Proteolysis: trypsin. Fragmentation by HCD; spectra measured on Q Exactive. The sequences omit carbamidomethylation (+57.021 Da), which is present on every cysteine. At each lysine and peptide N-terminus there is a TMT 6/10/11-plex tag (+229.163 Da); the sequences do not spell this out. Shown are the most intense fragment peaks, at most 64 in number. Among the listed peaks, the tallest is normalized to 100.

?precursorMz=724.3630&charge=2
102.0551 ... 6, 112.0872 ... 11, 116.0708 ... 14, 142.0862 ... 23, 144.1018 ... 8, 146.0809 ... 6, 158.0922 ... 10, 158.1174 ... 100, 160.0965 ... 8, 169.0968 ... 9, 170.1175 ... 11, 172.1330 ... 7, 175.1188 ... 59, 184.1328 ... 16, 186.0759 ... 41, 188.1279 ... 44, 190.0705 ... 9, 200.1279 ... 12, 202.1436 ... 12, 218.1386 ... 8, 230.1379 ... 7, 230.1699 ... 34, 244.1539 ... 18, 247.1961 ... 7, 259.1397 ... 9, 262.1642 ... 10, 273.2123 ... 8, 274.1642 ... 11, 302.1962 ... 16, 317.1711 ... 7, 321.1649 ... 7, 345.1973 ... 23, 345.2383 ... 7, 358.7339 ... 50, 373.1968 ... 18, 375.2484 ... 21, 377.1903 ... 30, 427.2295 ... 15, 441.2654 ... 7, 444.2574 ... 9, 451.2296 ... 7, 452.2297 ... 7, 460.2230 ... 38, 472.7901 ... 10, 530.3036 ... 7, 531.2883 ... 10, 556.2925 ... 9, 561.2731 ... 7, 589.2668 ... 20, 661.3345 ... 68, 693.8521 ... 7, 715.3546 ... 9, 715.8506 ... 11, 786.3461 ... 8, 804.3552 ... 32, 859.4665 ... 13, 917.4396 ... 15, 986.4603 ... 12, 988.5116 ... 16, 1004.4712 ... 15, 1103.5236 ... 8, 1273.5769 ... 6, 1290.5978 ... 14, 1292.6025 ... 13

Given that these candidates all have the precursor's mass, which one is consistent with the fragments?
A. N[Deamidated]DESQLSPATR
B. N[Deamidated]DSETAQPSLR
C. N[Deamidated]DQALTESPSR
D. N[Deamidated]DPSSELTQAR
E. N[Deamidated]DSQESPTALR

Candidate A. Ion matches (b and y): 12 for A, 5 for B, 5 for C, 5 for D and 6 for E.

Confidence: 99%
Fragment matches: Imm-E at 102.0551, Imm-R-NH3 at 112.0872, y1-NH3 at 158.0922, y1 at 175.1188, whole tag at 230.1699, y2-NH3 at 259.1397, b1 at 345.1973, y4-NH3 at 427.2295, y4 at 444.2574, b2 at 460.2230, y5 at 531.2883, a3 at 561.2731, b3 at 589.2668, precursor-H2O++ at 715.3546, precursor-NH3++ at 715.8506, b5-H2O at 786.3461, b5 at 804.3552, y8 at 859.4665, b6 at 917.4396, b7-H2O at 986.4603, y9 at 988.5116, b7 at 1004.4712, y10 at 1103.5236